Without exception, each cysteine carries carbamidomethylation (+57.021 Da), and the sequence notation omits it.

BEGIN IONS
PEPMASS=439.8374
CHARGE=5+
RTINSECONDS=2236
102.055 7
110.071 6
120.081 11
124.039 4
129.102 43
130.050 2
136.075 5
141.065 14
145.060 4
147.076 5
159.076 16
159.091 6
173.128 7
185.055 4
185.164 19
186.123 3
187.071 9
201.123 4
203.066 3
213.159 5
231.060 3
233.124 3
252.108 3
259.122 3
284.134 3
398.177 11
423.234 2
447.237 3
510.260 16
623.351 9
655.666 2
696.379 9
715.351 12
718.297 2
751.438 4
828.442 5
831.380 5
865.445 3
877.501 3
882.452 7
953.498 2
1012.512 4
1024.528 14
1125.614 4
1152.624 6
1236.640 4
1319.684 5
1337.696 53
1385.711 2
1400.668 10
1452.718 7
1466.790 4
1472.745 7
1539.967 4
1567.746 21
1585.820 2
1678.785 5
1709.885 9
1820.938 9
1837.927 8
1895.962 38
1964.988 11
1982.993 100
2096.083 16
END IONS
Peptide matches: {"VLSGEDKSNIKAAWGKIGGHGA": "99%"}
PTMs: none
Formula: C96H155N29O30
Calculated mass: 2194.1495 Da
Share of listed intensity explained: 53%
Cleavages seen: 13 of 21
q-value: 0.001
Precursor neutral mass: 2194.151 Da
Residues the ladder does not order: G4-E5, D6-K7, S8-I10, G15-I17, G21-A22
Assigned peaks: 102.055 is immonium E; 110.071 is immonium H; 145.060 is internal SG; 147.076 is y2; 159.076 is internal GE-CO; 159.091 is immonium W; 173.128 is internal LS-CO; 185.164 is a2; 186.123 is internal GK; 187.071 is internal GE; 201.123 is internal LS; 213.159 is b2; 252.108 is internal GGH; 284.134 is y3; 398.177 is y5; 696.379 is y8; 882.452 is y9; 953.498 is y10; 1024.528 is y11; 1152.624 is y12; 1466.790 is y15; 1709.885 is y17; 1820.938 is y18-H2O; 1895.962 is y19; 1964.988 is y20-H2O; 1982.993 is y20; 2096.083 is y21

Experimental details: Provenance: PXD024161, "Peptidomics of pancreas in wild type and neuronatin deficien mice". The sample under study is from Mus musculus. Recorded for this sample: material: pancreas; extract: peptides, guanidine HCl extraction and solid phase extraction, reduced and alkylated. These are peptides measured without any protease digest. Run on Q Exactive.